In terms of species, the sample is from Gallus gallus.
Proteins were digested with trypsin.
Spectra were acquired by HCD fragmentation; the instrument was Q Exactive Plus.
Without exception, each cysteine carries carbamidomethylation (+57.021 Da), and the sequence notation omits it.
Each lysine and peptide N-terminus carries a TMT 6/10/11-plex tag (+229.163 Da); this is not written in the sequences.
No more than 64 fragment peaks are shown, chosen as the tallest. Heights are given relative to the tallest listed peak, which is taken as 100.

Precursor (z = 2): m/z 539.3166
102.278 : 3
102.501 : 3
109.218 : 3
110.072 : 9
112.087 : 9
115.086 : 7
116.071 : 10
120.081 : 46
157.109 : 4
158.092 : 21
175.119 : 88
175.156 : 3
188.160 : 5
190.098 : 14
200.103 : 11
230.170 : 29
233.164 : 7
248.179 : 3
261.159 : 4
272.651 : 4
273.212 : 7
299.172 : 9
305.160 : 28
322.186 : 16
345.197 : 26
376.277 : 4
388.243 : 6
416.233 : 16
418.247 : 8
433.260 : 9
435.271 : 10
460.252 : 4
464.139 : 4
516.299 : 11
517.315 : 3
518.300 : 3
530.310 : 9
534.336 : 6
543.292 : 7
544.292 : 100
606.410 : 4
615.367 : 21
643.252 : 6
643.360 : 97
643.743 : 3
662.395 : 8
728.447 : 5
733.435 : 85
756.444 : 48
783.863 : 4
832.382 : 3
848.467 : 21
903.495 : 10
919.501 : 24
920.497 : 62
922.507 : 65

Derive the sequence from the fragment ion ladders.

Since the precursor at m/z 539.3166 has charge 2+, its neutral mass is 1076.619 Da.

The y series is read from the C-terminus and starts from water plus a proton (19.018):
y1 175.119: +156.101 = R
y2 322.186: +147.067 = F
y3 435.271: +113.085 = L/I
y4 534.336: +99.065 = V
y5 662.395: +128.059 = Q
y6 733.435: +71.040 = A
From the final y ion to the whole peptide (MH+): 344.19 = D with the terminal +229.16

b ladder as read from the N-terminus, with a proton (1.007) as the base:
b1 345.197: +344.190 = D with the terminal +229.16
b2 416.233: +71.036 = A
b3 544.292: +128.059 = Q
b4 643.360: +99.068 = V
b5 756.444: +113.084 = L/I
Whole peptide (MH+, less water) minus the last b ion: 303.17 = a gap that fits F + R (order open)

Answer: the peptide is DAQVLFR, with calculated mass 1076.618 Da. Telling L from I takes more than these masses.

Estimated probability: 0.99
Peaks accounted for: 544.29 (b3), 643.36 (b4), 175.12 (y1), 733.44 (y6), 756.44 (b5), 120.08 (F immonium), 230.17 (intact tag), 305.16 (y2-NH3), 345.20 (b1), 158.09 (y1-NH3), 615.37 (a4), 416.23 (b2), 322.19 (y2), 200.10 (internal AQ), 516.30 (a3), 435.27 (y3), 299.17 (internal AQV), 112.09 (R-NH3 immonium), 530.31 (parent-H2O²⁺), 418.25 (y3-NH3), 662.40 (y5), 233.16 (internal LF-CO), 534.34 (y4), 388.24 (a2), 728.45 (a5), 261.16 (internal LF), 157.11 (y1-H2O), 517.32 (y4-NH3)